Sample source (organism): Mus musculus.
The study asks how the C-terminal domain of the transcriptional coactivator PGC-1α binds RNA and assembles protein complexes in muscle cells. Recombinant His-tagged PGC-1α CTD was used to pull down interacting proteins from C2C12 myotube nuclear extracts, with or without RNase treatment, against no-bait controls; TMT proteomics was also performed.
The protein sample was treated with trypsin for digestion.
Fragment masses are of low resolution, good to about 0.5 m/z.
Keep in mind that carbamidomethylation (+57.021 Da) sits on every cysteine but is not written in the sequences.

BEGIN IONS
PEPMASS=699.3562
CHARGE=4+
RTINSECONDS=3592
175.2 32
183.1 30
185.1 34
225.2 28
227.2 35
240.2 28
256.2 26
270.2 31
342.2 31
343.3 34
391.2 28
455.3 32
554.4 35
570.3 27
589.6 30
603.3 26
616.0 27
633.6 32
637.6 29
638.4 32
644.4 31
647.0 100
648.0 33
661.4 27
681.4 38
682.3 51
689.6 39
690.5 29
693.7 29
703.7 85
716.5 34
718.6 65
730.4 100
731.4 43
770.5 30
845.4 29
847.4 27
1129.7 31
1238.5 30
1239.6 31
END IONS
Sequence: ASAHNKNLDVGANIFIGNLDPEIDEK
Assignment confidence: very likely, 90%
Mods: none | Formula: C121H192N34O42 | Precursor error: +0.8 ppm | Explained intensity: 32% | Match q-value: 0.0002 | Taxon: Mus musculus | Order taken from the database: A1-G11, A12-N13, F15-I16, G17-L19, E22-I23, D24-K26
Fragment annotation: 391.2 is y3; 633.6 is y5; 730.4 is y6; 845.4 is y7; 1129.7 is y10; 554.4 is b11^2; 647.0 is b13^2; 703.7 is b14^2; 731.4 is y6+i